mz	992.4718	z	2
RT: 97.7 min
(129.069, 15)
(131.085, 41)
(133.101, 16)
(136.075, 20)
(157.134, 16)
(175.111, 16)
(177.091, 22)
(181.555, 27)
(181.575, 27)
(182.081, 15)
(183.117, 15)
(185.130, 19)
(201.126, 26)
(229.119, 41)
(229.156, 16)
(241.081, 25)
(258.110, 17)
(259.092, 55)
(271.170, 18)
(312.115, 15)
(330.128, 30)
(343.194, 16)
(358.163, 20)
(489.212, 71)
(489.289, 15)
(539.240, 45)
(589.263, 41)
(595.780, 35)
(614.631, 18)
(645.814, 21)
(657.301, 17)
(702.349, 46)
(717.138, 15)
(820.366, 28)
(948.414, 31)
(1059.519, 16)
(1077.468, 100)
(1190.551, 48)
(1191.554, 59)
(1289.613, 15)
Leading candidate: AAAQM[Oxidation]PAYQELVEEAIAY (confidence 90%)
Mass error: -0.3 ppm
Explained intensity: 44%
Bonds covered: 7 of 17
Protein match: Transaldolase (TALDO1, P37837)
Protein's organism: Homo sapiens
Ion assignments: y1 = 182.081, b5 = 489.212, b7 = 657.301, b8 = 820.366, b10 = 1077.468, b11 = 1190.551, b12 = 1289.613, EEA internal = 330.128, VEE internal = 358.163, PAYQE internal = 589.263, PAYQEL internal = 702.349, imm. Y = 136.075, b11 iso1 = 1191.554

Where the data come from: Organism: Homo sapiens. Proteolysis was carried out with chymotrypsin. How were the spectra acquired? On Orbitrap Eclipse, using HCD.